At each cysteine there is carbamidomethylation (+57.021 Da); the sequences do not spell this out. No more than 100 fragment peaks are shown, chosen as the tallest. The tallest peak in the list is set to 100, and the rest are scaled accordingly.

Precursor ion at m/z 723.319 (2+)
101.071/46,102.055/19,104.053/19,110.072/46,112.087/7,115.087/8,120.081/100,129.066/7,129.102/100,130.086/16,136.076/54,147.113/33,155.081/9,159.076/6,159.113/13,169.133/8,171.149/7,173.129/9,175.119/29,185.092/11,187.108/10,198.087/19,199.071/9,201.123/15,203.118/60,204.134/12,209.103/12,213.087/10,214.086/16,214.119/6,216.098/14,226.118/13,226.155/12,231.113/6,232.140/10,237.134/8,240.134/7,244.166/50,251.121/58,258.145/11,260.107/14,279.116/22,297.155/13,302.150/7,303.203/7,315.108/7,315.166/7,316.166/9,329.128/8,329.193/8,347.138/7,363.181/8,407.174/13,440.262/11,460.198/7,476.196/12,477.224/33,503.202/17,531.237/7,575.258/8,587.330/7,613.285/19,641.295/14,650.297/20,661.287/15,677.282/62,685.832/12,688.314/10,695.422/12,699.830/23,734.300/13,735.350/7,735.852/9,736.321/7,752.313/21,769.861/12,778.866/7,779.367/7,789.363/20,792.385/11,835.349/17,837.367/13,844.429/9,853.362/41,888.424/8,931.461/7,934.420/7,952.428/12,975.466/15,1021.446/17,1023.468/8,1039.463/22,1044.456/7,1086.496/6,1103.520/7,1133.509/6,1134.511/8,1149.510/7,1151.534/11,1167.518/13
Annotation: 101.071 = immonium Q | 104.053 = immonium M | 112.087 = immonium R-NH3 | 120.081 = immonium F | 175.119 = y1 | 232.140 = y2 | 240.134 = int(VTG-H2O) | 251.121 = a2 | 258.145 = int(VTG) | 279.116 = b2 | 297.155 = int(QSV-H2O) | 315.166 = int(QSV) | 329.128 = int(MQS-H2O) | 347.138 = int(MQS) | 363.181 = y3 | 407.174 = b3 | 460.198 = y4-NH3 | 476.196 = b4-H2O | 477.224 = y4 | 752.313 = y6 | 835.349 = y7-H2O | 853.362 = y7 | 934.420 = y8-H2O | 952.428 = y8 | 1021.446 = y9-H2O | 1039.463 = y9 | 1149.510 = y10-H2O | 1167.518 = y10
Peptide: FMQSVTGW(diox)NMGR - 0.90
Modifications: dioxidation on W8
Calculated monoisotopic mass: 1444.6228 Da
Explained intensity: 34%
Observed mass: 1444.623 Da

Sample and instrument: The protease here was trypsin. These spectra were measured on Q Exactive HF-X.